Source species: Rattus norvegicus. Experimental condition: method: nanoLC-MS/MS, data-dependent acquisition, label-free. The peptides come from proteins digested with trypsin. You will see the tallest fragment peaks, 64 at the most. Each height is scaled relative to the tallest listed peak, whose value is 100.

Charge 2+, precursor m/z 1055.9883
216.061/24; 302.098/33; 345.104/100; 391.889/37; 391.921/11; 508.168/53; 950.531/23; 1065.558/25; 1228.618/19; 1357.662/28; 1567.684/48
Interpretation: [Carbamyl]-DGEYFVEYDGGNTFTILK
Confidence: 40%
Measured neutral mass: 2109.962 Da
Annotated peaks: b3 at 345.10, b4 at 508.17, y12 at 1357.66, y10 at 1065.56, b2 at 216.06, y9 at 950.53, y11 at 1228.62